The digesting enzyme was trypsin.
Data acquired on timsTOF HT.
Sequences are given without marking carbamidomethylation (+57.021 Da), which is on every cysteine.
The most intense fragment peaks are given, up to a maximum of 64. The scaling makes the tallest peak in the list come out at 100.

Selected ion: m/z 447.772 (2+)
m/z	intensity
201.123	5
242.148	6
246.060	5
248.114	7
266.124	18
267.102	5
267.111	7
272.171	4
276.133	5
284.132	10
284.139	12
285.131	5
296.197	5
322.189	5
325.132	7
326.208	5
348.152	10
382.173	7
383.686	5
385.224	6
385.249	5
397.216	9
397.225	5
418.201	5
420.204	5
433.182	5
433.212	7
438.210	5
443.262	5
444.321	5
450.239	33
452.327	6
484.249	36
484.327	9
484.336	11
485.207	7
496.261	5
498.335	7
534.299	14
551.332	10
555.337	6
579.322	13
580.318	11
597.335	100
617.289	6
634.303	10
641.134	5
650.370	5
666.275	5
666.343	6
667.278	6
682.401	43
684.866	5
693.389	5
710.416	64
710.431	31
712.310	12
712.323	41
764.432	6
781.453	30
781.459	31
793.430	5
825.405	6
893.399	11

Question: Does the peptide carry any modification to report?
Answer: No, there is none to report.

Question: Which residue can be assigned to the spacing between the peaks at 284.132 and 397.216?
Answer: The residue mass of leucine or isoleucine (L/I) is 113.084, which matches the gap of 113.084.

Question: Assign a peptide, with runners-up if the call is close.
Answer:
  LAILSIQH	confident

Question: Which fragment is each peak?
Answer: {"284.132": "y2", "397.216": "y3", "484.249": "y4", "597.335": "y5", "710.416": "y6", "781.459": "y7", "498.335": "b5", "266.124": "y2-18", "267.111": "y2-17", "579.322": "y5-18", "580.318": "y5-17", "693.389": "y6-17", "764.432": "y7-17"}

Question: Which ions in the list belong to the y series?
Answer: y2, y3, y4, y5, y6 and y7.

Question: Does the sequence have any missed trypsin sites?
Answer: None were missed.

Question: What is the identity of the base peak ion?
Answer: mz=597.335; ion=y5; description=the last 5 residues (LSIQH), charge 1+